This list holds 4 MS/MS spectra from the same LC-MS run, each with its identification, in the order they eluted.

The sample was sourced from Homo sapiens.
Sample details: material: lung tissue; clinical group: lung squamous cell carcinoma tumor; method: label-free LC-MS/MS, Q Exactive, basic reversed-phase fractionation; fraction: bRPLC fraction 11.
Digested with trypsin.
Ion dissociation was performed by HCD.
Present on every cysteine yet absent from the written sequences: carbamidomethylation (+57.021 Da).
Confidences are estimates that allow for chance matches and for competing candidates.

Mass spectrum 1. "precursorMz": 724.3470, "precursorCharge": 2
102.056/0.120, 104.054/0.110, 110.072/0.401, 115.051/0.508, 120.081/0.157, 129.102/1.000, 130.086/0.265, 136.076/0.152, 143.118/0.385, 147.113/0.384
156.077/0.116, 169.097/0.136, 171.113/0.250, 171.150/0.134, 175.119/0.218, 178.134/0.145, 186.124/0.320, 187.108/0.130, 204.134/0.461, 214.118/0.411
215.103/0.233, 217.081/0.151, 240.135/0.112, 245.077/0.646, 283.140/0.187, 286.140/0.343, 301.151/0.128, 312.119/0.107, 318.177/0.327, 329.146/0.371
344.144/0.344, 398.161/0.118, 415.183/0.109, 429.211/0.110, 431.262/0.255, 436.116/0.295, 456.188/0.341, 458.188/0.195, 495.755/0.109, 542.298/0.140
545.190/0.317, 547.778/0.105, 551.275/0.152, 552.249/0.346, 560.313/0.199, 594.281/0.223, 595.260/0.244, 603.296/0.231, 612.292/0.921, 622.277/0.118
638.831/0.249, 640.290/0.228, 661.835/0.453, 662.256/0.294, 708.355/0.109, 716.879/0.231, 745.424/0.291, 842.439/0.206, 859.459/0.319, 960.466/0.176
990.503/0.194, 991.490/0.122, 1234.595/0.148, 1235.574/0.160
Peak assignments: 147.11 -> y1+ +K; 204.13 -> y2+ +G; 318.18 -> y3+ +N; 431.26 -> y4+ +L; 745.42 -> y7+ +GKE; 859.46 -> y8+ +N; 990.50 -> y9+ +M; 495.76 -> y9++; 115.05 -> b1+ +[Carbamyl]-A; 214.12 -> b2+ +V; 329.15 -> b3+ +D; 458.19 -> b4+ +E; 129.10 -> y1-H2O+; 130.09 -> y1-NH3+; 187.11 -> y2-NH3+; 542.30 -> y5-H2O+; 842.44 -> y8-NH3+; 551.28 -> y10-H2O++; 186.12 -> a2+; 301.15 -> a3+; 344.14 -> int VDE; 429.21 -> int NGKE; 102.06 -> E immonium; 104.05 -> M immonium
Peptide candidates: {"[Carbamyl]-AVDEMNGKELNGK": "high"}
Elemental formula: C58H98N18O23S | Matched intensity: 42%

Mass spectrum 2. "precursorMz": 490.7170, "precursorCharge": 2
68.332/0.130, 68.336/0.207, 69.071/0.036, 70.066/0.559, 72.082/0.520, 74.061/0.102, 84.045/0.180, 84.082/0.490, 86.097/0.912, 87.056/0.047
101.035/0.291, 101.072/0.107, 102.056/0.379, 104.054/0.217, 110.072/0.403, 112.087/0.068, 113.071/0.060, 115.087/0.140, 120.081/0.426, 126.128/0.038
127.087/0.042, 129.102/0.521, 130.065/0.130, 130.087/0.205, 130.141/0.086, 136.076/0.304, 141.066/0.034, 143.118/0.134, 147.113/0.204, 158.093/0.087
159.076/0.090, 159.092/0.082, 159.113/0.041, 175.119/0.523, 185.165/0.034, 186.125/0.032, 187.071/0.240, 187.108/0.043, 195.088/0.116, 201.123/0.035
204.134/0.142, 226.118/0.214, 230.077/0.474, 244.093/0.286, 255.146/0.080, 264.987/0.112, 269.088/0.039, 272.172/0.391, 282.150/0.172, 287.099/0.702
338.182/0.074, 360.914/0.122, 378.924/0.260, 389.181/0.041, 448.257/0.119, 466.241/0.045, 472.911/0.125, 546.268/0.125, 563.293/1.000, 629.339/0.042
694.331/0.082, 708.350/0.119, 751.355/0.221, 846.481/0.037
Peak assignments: 175.12 -> y1+ +R; 338.18 -> y2+ +Y; 466.24 -> y3+ +Q; 563.29 -> y4+ +P; 282.15 -> y4++; 694.33 -> y5+ +M; 751.36 -> y6+ +G; 101.04 -> b1+ +[Carbamyl]-G; 230.08 -> b2+ +E; 287.10 -> b3+ +G; 158.09 -> y1-NH3+; 546.27 -> y4-NH3+; 269.09 -> b3-H2O+; 389.18 -> int PQY; 70.07 -> P immonium; 84.05 -> E-H2O immonium; 101.07 -> Q immonium; 102.06 -> E immonium; 104.05 -> M immonium; 112.09 -> R-NH3 immonium; 136.08 -> Y immonium
Peptide candidates: {"[Carbamyl]-GEGMPQYR": "high"}
Elemental formula: C40H61N13O14S | Matched intensity: 43% | Protein: DnaJ homolog subfamily A member 2 (DNAJA2, O60884) | Protein positions: 314-321

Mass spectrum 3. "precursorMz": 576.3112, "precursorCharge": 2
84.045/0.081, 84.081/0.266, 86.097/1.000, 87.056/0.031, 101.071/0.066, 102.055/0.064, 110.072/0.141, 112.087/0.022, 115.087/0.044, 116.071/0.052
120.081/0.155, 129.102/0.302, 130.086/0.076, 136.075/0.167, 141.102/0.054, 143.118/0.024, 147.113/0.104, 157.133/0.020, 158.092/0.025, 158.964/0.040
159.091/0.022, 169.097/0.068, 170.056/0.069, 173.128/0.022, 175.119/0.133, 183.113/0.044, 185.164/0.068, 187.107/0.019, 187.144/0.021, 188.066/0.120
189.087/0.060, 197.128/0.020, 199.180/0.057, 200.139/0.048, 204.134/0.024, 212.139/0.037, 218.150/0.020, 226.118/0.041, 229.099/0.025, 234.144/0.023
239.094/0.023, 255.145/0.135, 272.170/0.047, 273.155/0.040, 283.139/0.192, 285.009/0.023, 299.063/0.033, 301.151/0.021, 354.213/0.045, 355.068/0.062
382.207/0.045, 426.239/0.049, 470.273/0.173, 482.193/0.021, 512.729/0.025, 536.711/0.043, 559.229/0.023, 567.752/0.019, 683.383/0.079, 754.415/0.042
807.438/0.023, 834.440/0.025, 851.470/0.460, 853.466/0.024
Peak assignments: 175.12 -> y1+ +R; 272.17 -> y2+ +P; 470.27 -> y4+ +PT; 683.38 -> y6+ +NV; 754.42 -> y7+ +A; 851.47 -> y8+ +P; 426.24 -> y8++; 188.07 -> b2+ +[Carbamyl]-GS; 301.15 -> b3+ +L; 158.09 -> y1-NH3+; 255.15 -> y2-NH3+; 834.44 -> y8-NH3+; 170.06 -> b2-H2O+; 283.14 -> b3-H2O+; 273.16 -> a3+; 141.10 -> int PA-CO; 169.10 -> int PA; 197.13 -> int VP; 382.21 -> int PANV; 86.10 -> L/I immonium; 87.06 -> N immonium; 112.09 -> R-NH3 immonium
Peptide candidates: {"[Carbamyl]-GSLPANVPTPR": "high"}
Elemental formula: C49H82N16O16 | Matched intensity: 53% | Protein: Cleavage stimulation factor subunit 2 (CSTF2, P33240) | Protein positions: 309-319

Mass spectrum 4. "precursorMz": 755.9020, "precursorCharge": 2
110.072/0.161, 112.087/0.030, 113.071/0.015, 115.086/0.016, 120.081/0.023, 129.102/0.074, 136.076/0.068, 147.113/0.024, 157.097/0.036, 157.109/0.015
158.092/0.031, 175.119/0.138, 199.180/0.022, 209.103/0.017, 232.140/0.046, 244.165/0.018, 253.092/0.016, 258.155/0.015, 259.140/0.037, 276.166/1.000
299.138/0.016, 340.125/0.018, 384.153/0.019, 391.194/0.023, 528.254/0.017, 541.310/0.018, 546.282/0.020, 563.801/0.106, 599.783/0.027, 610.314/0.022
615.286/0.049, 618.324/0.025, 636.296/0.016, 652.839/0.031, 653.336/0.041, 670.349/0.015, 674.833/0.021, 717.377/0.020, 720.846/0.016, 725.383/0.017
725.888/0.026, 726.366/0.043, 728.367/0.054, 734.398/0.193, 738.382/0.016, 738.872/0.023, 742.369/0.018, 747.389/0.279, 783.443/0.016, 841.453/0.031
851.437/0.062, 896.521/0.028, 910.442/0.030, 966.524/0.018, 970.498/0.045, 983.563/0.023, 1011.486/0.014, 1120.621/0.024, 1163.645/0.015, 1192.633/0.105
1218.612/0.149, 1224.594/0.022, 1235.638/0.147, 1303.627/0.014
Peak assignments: 175.12 -> y1+ +R; 276.17 -> y2+ +T; 391.19 -> y3+ +D; 528.25 -> y4+ +H; 615.29 -> y5+ +S; 728.37 -> y6+ +I; 841.45 -> y7+ +I; 970.50 -> y8+ +E; 563.80 -> y9++ +R; 157.10 -> b1+ +[Carbamyl]-L; 541.31 -> b4+ +IDR; 670.35 -> b5+ +E; 783.44 -> b6+ +I; 896.52 -> b7+ +I; 983.56 -> b8+ +S; 1120.62 -> b9+ +H; 1235.64 -> b10+ +D; 618.32 -> b10++; 157.11 -> y1-H2O+; 158.09 -> y1-NH3+; 258.16 -> y2-H2O+; 259.14 -> y2-NH3+; 1224.59 -> y10-NH3+; 653.34 -> b5-NH3+; 966.52 -> b8-NH3+; 1218.61 -> b10-NH3+; 129.10 -> a1+; 747.39 -> prec-NH3++; 253.09 -> int HD; 340.13 -> int SHD; 110.07 -> H immonium; 112.09 -> R-NH3 immonium
Peptide candidates: {"[Carbamyl]-LIDREIISHDTR": "high"}
Elemental formula: C63H107N21O22 | Matched intensity: 72% | Protein: NADH-cytochrome b5 reductase 3 (CYB5R3, P00387) | Protein positions: 47-58